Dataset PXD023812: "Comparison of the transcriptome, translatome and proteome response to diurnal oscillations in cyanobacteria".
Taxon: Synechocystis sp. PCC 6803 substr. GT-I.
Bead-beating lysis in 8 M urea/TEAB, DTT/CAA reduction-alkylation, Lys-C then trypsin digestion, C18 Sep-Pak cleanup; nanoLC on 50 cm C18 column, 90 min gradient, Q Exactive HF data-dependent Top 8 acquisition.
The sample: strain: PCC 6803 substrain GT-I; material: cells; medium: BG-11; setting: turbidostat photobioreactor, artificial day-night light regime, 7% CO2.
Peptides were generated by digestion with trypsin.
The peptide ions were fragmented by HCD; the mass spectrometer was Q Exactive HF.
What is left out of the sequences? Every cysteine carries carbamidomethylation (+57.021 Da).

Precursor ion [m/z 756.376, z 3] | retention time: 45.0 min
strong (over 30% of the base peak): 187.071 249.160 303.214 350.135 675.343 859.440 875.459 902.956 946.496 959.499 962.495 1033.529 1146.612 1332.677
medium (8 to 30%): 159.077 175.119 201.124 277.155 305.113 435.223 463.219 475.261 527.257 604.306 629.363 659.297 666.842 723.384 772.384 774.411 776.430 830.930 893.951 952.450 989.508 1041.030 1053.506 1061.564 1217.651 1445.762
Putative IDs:
  GEYLSGSQLDALSATVAEGN[+0.9840]KR, 99%
Molecular formula: C95H155N27O37; Theoretical neutral mass: 2266.1077 Da; Intensity explained: 85%; Cleavages seen: 18 of 21; Order not fixed by the main ion series: G1-E2, S7-Q8, G19-N20
Assigned peaks: 159.077 (a2), 175.119 (y1), 187.071 (b2), 201.124 (int LS), 249.160 (int YL-CO), 277.155 (int YL), 303.214 (y2), 350.135 (b3), 435.223 (a4), 463.219 (b4), 475.261 (y4), 604.306 (y5), 666.842 (y13^2+), 675.343 (y6), 723.384 (y14^2+), 774.411 (y7), 830.930 (y16^2+), 859.440 (y17^2+), 875.459 (y8), 893.951 (y18-H2O^2+), 902.956 (y18^2+), 946.496 (y9), 959.499 (y19^2+), 1033.529 (y10), 1041.030 (y20^2+), 1146.612 (y11), 1217.651 (y12), 1332.677 (y13), 1445.762 (y14)